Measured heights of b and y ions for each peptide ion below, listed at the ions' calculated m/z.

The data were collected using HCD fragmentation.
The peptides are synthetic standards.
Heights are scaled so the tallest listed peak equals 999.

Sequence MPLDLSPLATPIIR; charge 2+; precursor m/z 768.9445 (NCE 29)
175.1190 100 y(1)+
229.1005 70 b(2)+
342.1846 140 b(3)+
440.7844 30 y(8)++
457.2115 250 b(4)+
498.3398 70 y(4)+
570.2956 90 b(5)+
599.3875 50 y(5)+
657.3276 120 b(6)+
670.4246 80 y(6)+
703.4243 100 y(13)++
783.5087 50 y(7)+
880.5615 999 y(8)+
967.5935 639 y(9)+
1080.6776 180 y(10)+
1195.7045 200 y(11)+
1308.7886 80 y(12)+

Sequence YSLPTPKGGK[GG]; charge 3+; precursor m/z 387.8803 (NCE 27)
251.1026 490 b(2)+
261.1557 80 y(1)+
300.6768 50 y(5)++
318.1772 110 y(2)+
351.2007 20 y(6)++
364.1867 20 b(3)+
375.1987 80 y(3)+
399.7271 549 y(7)++
456.2691 50 y(8)++
503.2936 50 y(4)+
600.3464 999 y(5)+
701.3940 200 y(6)+
798.4468 300 y(7)+

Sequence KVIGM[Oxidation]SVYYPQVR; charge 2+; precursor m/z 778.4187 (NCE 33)
175.1190 431 y(1)+
228.1707 258 b(2)+
274.1874 86 y(2)+
341.2547 362 b(3)+
398.2762 69 b(4)+
402.2459 52 y(3)+
499.2987 878 y(4)+
632.3436 34 b(6)+
662.3621 517 y(5)+
714.3712 327 y(12)++
731.4120 52 b(7)+
825.4254 999 y(6)+
894.4753 69 b(8)+
924.4938 362 y(7)+
1011.5258 706 y(8)+
1057.5387 69 b(9)+
1158.5612 86 y(9)+
1215.5826 327 y(10)+
1328.6667 258 y(11)+

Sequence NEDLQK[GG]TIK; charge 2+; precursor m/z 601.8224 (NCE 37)
147.1128 759 y(1)+
244.0928 949 b(2)+
260.1969 300 y(2)+
359.1198 739 b(3)+
361.2445 629 y(3)+
422.7662 50 y(6)++
472.2038 50 b(4)+
528.7697 10 b(8)++
544.8010 30 y(8)++
600.2624 40 b(5)+
603.3824 939 y(4)+
731.4410 619 y(5)+
844.5251 599 y(6)+
959.5520 999 y(7)+
1088.5946 130 y(8)+

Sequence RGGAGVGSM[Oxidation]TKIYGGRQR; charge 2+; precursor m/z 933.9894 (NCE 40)
175.1190 999 y(1)+
214.1299 210 b(2)+
271.1513 210 b(3)+
303.1775 736 y(2)+
342.1884 210 b(4)+
399.2099 158 b(5)+
459.2786 158 y(3)+
498.2783 210 b(6)+
516.3001 105 y(4)+
555.2997 368 b(7)+
573.3216 368 y(5)+
642.3318 263 b(8)+
676.3430 158 b(14)++
736.3849 158 y(6)+
827.4281 158 y(16)++
846.9335 105 b(17)++
849.4689 158 y(7)+
855.9388 526 y(17)++
977.5639 526 y(8)+
1078.6116 158 y(9)+

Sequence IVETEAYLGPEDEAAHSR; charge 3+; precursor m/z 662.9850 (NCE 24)
175.1190 10 y(1)+
213.1598 509 b(2)+
262.1510 40 y(2)+
342.2024 100 b(3)+
399.2099 30 y(3)+
443.2500 40 b(4)+
470.2470 30 y(4)+
506.2281 120 y(9)++
534.7389 440 y(10)++
541.2841 30 y(5)+
572.2926 30 b(5)+
591.2809 240 y(11)++
643.3297 30 b(6)+
670.3267 30 y(6)+
672.8126 240 y(12)++
708.3311 310 y(13)++
772.8524 170 y(14)++
785.3536 30 y(7)+
806.3931 40 b(7)+
823.3763 390 y(15)++
887.8976 999 y(16)++
919.4771 10 b(8)+
937.4318 150 y(17)++
1011.4490 130 y(9)+
1068.4705 260 y(10)+
1181.5546 70 y(11)+
1344.6179 20 y(12)+

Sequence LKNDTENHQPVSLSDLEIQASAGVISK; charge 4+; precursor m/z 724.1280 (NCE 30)
147.1128 241 y(1)+
234.1448 276 y(2)+
242.1863 34 b(2)+
347.2289 241 y(3)+
430.7455 34 y(9)++
487.2875 69 y(10)++
503.3188 207 y(5)+
540.7571 34 b(9)++
574.3559 207 y(6)+
638.8177 172 b(11)++
661.3879 551 y(7)+
682.3337 207 b(12)++
732.4250 792 y(8)+
738.8757 138 b(13)++
782.3917 138 b(14)++
839.9052 964 b(15)++
860.4836 586 y(9)+
887.4557 69 b(25)+++
896.4472 482 b(16)++
952.4483 276 b(8)+
960.9685 999 b(17)++
973.5677 276 y(10)+
1017.5106 207 b(18)++
1080.5068 207 b(9)+
1081.5398 138 b(19)++
1276.6281 69 b(11)+

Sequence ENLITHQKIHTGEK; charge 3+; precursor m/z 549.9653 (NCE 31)
147.1128 125 y(1)+
167.0921 11 y(3)++
244.0928 250 b(2)+
276.1554 23 y(2)+
286.1454 57 y(5)++
333.1768 68 y(3)+
342.6874 34 y(6)++
357.1768 91 b(3)+
406.7349 34 y(7)++
434.2245 159 y(4)+
470.7642 34 y(8)++
539.2936 397 y(9)++
571.2834 204 y(5)+
589.8174 999 y(10)++
646.3595 636 y(11)++
684.3675 114 y(6)+
686.8702 11 b(12)++
702.9016 409 y(12)++
751.3915 91 b(13)++
759.9230 114 y(13)++
812.4625 79 y(7)+
940.5211 102 y(8)+
1077.5800 23 y(9)+
1178.6277 23 y(10)+

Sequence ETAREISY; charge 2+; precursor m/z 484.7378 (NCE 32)
182.0812 999 y(1)+
231.0975 40 b(2)+
269.1132 549 y(2)+
458.2358 60 b(4)+
587.2784 300 b(5)+
667.3409 60 y(5)+
700.3624 280 b(6)+
738.3781 290 y(6)+
787.3945 290 b(7)+
839.4258 100 y(7)+

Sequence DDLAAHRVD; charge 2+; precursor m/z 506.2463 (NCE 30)
231.0612 300 b(2)+
233.1132 30 y(2)+
263.6403 80 y(4)++
299.1588 130 y(5)++
334.6774 380 y(6)++
344.1452 519 b(3)+
389.2143 190 y(3)+
390.1934 200 b(7)++
391.2194 579 y(7)++
415.1823 210 b(4)+
439.7276 110 b(8)++
448.7329 210 y(8)++
486.2195 50 b(5)+
526.2732 569 y(4)+
597.3104 969 y(5)+
623.2784 40 b(6)+
668.3475 999 y(6)+
779.3795 40 b(7)+
781.4315 150 y(7)+

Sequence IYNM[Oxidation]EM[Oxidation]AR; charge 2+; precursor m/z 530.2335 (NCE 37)
175.1190 896 y(1)+
246.1561 344 y(2)+
277.1547 344 b(2)+
335.1384 69 y(5)++
391.1976 207 b(3)+
392.1598 172 y(6)++
393.1915 413 y(3)+
473.6915 69 y(7)++
522.2341 586 y(4)+
667.2756 69 b(5)+
669.2695 482 y(5)+
783.3124 999 y(6)+
946.3757 379 y(7)+